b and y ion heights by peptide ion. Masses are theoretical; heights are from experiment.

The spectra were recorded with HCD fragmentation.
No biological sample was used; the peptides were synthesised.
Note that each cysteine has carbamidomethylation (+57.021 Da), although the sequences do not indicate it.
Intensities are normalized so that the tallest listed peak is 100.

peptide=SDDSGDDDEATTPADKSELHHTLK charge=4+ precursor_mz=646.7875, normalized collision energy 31
(147.11 17) <y1> | (203.07 65) <b2> | (260.20 10) <y2> | (318.09 26) <b3> | (318.18 2) <y5 2+> |
(361.24 6) <y3> | (405.13 7) <b4> | (459.25 22) <y12 3+> | (492.93 5) <y13 3+> | (498.30 7) <y4> |
(546.81 4) <y9 2+> | (577.17 4) <b6> | (593.31 6) <y16 3+> | (604.33 4) <y10 2+> | (635.36 6) <y5> |
(639.84 6) <y11 2+> | (688.37 100) <y12 2+> | (727.34 12) <y20 3+> | (738.89 30) <y13 2+> | (756.35 12) <y21 3+> |
(789.42 42) <y14 2+> | (794.69 10) <y22 3+> | (807.23 7) <b8> | (824.94 31) <y15 2+> | (889.46 12) <y16 2+> |
(936.27 6) <b9> | (946.97 10) <y17 2+> | (964.52 6) <y8> | (1004.48 9) <y18 2+> | (1090.51 8) <y20 2+> |
(1375.73 3) <y12>

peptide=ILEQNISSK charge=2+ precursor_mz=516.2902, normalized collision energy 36
(147.11 13) <y1> | (227.18 31) <b2> | (234.14 15) <y2> | (321.18 55) <y3> | (434.26 19) <y4> |
(548.30 27) <y5> | (598.32 7) <b5> | (676.36 31) <y6> | (805.41 100) <y7> | (918.49 48) <y8>

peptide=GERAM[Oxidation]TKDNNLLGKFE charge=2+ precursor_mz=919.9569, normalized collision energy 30
(148.06 19) <y1> | (187.07 11) <b2> | (295.13 93) <y2> | (343.17 45) <b3> | (414.21 18) <b4> |
(423.22 83) <y3> | (453.21 9) <b8 2+> | (480.25 100) <y4> | (510.23 17) <b9 2+> | (525.27 9) <y9 2+> |
(561.24 34) <b5> | (567.25 46) <b10 2+> | (593.33 27) <y5> | (623.80 48) <b11 2+> | (639.84 23) <y11 2+> |
(662.29 23) <b6> | (680.34 30) <b12 2+> | (772.90 32) <b14 2+> | (790.39 15) <b7> | (846.43 26) <b15 2+> |
(905.41 50) <b8>

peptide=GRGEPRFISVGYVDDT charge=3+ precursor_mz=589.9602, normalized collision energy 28
(120.07 26) <y1> | (214.13 1) <b2> | (235.09 19) <y2> | (271.15 1) <b3> | (327.18 1) <b6 2+> |
(350.12 5) <y3> | (400.19 11) <b4> | (400.71 1) <b7 2+> | (449.19 2) <y4> | (457.25 4) <b8 2+> |
(500.77 5) <b9 2+> | (550.30 10) <b10 2+> | (578.81 41) <b11 2+> | (612.25 1) <y5> | (636.32 1) <y11 2+> |
(653.35 1) <b6> | (660.35 100) <b12 2+> | (709.88 57) <b13 2+> | (767.39 61) <b14 2+> | (824.91 41) <b15 2+> |
(1319.69 1) <b12>

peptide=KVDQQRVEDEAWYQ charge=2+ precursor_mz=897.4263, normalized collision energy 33
(147.08 100) <y1> | (228.17 4) <b2> | (310.14 91) <y2> | (343.20 12) <b3> | (549.78 22) <b9 2+> |
(614.30 33) <b10 2+> | (649.82 86) <b11 2+> | (742.86 55) <b12 2+> | (755.42 9) <b6> | (824.39 34) <b13 2+> |
(983.53 10) <b8> | (1098.55 31) <b9> | (1227.60 16) <b10> | (1298.63 31) <b11> | (1484.71 13) <b12>

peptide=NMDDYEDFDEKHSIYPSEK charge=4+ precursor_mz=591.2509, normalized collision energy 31
(147.11 22) <y1> | (230.62 7) <y4 2+> | (246.09 21) <b2> | (276.16 10) <y2> | (312.16 4) <y5 2+> |
(361.12 4) <b3> | (363.19 13) <y3> | (406.54 3) <y10 3+> | (444.89 2) <y11 3+> | (460.24 100) <y4> |
(476.14 9) <b4> | (480.74 13) <y8 2+> | (493.91 16) <y12 3+> | (532.25 13) <y13 3+> | (544.79 10) <y9 2+> |
(575.27 7) <y14 3+> | (609.31 18) <y10 2+> | (623.30 53) <y5> | (629.62 24) <y15 3+> | (639.21 4) <b5> |
(666.83 41) <y11 2+> | (667.96 25) <y16 3+> | (706.30 25) <y17 3+> | (736.39 12) <y6> | (740.36 44) <y12 2+> |
(797.87 90) <y13 2+> | (823.42 27) <y7> | (862.39 62) <y14 2+> | (943.93 22) <y15 2+> | (960.48 22) <y8> |
(1001.44 7) <y16 2+> | (1058.95 3) <y17 2+> | (1088.57 4) <y9> | (1217.62 3) <y10> | (1332.64 2) <y11>

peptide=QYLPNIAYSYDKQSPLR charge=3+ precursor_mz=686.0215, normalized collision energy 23
(175.12 1) <y1> | (292.13 10) <b2> | (364.72 2) <y6 2+> | (385.26 1) <y3> | (405.21 10) <b3> |
(472.29 2) <y4> | (503.77 1) <y8 2+> | (547.29 2) <y9 2+> | (600.35 2) <y5> | (628.82 5) <y10 2+> |
(664.34 18) <y11 2+> | (720.88 5) <y12 2+> | (728.44 1) <y6> | (777.90 7) <y13 2+> | (826.43 100) <y14 2+> |
(843.47 1) <y7> | (882.97 25) <y15 2+> | (964.50 3) <y16 2+> | (1006.53 1) <y8> | (1093.56 2) <y9> |
(1256.63 1) <y10> | (1327.66 1) <y11> | (1328.62 1) <b11>

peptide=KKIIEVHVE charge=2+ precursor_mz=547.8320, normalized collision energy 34
(148.06 100) <y1> | (242.19 3) <b4 2+> | (247.13 17) <y2> | (257.20 21) <b2> | (370.28 13) <b3> |
(384.19 28) <y3> | (424.77 31) <b7 2+> | (474.31 10) <b8 2+> | (483.26 10) <y4> | (483.37 15) <b4> |
(483.78 10) <y8 2+> | (612.30 11) <y5> | (612.41 2) <b5> | (711.48 6) <b6> | (725.38 15) <y6> |
(838.47 19) <y7> | (848.54 9) <b7> | (966.56 8) <y8>

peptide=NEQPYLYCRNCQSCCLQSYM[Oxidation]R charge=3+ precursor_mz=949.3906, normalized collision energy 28
(175.12 3) <y1> | (244.09 15) <b2> | (372.15 26) <b3> | (572.25 3) <y4> | (700.31 2) <y5> |
(889.86 3) <y13 2+> | (908.41 2) <b7> | (969.88 11) <y14 2+> | (973.42 3) <y7> | (1051.41 15) <y15 2+> |
(1107.95 11) <y16 2+> | (1189.48 6) <y17 2+> | (1238.01 100) <y18 2+> | (1302.04 7) <y19 2+>

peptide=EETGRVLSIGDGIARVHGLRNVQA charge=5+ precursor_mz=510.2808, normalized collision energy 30
(259.09 4) <b2> | (464.27 9) <y13 3+> | (497.28 5) <y9 2+> | (502.61 4) <y14 3+> | (521.62 17) <y15 3+> |
(559.32 13) <y16 3+> | (588.33 11) <y17 3+> | (610.85 16) <y11 2+> | (667.39 4) <y12 2+> | (695.90 32) <y13 2+> |
(700.41 3) <y6> | (753.42 15) <y14 2+> | (757.43 5) <y7> | (781.93 100) <y15 2+> | (838.47 5) <y16 2+> |
(881.99 4) <y17 2+>

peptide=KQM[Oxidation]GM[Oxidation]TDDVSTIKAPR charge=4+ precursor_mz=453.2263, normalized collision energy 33
(175.12 59) <y1> | (202.60 19) <b3 2+> | (231.11 8) <b4 2+> | (236.16 9) <y4 2+> | (257.16 6) <b2> |
(272.17 31) <y2> | (292.70 6) <y5 2+> | (304.63 4) <b5 2+> | (343.21 70) <y3> | (386.74 45) <y7 2+> |
(404.20 9) <b3> | (436.27 28) <y8 2+> | (461.22 41) <b4> | (471.30 100) <y4> | (493.79 28) <y9 2+> |
(551.30 31) <y10 2+> | (584.39 31) <y5> | (601.82 10) <y11 2+> | (608.25 3) <b5> | (675.34 2) <y12 2+> |
(685.44 25) <y6> | (772.47 53) <y7> | (871.54 4) <y8>

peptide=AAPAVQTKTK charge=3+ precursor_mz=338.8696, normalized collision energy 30
(143.08 97) <b2> | (147.11 65) <y1> | (248.16 65) <y2> | (352.72 19) <y6 2+> | (376.26 31) <y3> |
(388.24 68) <y7 2+> | (436.76 51) <y8 2+> | (477.30 78) <y4> | (605.36 100) <y5> | (704.43 99) <y6> |
(775.47 88) <y7>

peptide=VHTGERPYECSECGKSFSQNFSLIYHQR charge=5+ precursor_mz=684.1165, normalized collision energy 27
(175.12 11) <y1> | (220.62 12) <y3 2+> | (237.13 93) <b2> | (302.15 21) <y4 2+> | (303.18 17) <y2> |
(338.18 11) <b3> | (358.70 20) <y5 2+> | (415.24 13) <y6 2+> | (440.24 42) <y3> | (458.75 12) <y7 2+> |
(532.29 7) <y8 2+> | (585.64 2) <y14 3+> | (589.31 7) <y9 2+> | (603.30 100) <y4> | (653.34 6) <y10 2+> |
(696.85 10) <y11 2+> | (704.64 5) <b18 3+> | (716.38 62) <y5> | (723.31 10) <b12 2+> | (747.32 13) <b19 3+> |
(770.39 8) <y12 2+> | (785.34 15) <b20 3+> | (803.32 4) <b13 2+> | (813.90 10) <y13 2+> | (829.47 32) <y6> |
(831.84 5) <b14 2+> | (834.36 8) <b21 3+> | (863.37 10) <b22 3+> | (916.50 35) <y7> | (1063.57 5) <y8>